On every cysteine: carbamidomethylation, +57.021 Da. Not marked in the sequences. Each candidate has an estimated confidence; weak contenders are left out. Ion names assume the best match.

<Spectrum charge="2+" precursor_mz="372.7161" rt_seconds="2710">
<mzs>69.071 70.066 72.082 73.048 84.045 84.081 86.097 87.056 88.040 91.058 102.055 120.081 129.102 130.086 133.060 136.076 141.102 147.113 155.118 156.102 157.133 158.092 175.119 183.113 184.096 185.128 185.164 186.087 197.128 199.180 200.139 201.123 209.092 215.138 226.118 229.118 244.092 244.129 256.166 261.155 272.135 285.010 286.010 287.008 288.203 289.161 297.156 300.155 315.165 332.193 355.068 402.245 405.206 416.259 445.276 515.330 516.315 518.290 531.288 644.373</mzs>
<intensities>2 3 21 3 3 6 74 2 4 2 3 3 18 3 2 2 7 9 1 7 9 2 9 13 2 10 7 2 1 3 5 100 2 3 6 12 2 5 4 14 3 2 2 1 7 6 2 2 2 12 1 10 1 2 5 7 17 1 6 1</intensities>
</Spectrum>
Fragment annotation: 147.113: y1; 261.155: y2; 332.193: y3; 445.276: y4; 516.315: y5; 229.118: b2; 300.155: b3; 129.102: y1-H2O; 130.086: y1-NH3; 244.129: y2-NH3; 315.165: y3-NH3; 88.040: a1; 201.123: a2; 157.133: int. IA-CO; 158.092: int. AN-CO; 185.128: int. IA; 186.087: int. AN; 256.166: int. ALA; 84.081: imm K-NH3; 86.097: imm L/I; 87.056: imm N
Best candidate: DIALANK - 98%
Mods: none
Molecular formula: C32H57N9O11
Theoretical neutral mass: 743.4178 Da
Precursor mass error: -0.1 ppm
Matched intensity: 65%
Cleavages seen: 5 of 6
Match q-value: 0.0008
Precursor neutral mass: 743.418 Da

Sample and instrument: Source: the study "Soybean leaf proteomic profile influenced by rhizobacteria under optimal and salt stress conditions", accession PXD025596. Source species: Glycine max. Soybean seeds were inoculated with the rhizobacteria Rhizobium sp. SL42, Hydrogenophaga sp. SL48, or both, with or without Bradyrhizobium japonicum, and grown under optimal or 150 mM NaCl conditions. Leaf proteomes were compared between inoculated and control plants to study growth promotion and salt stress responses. Sample conditions: material: leaf; setting: growth chamber, vermiculite; time: 28 days after planting. Proteolysis: trypsin. Data were collected on Q Exactive HF.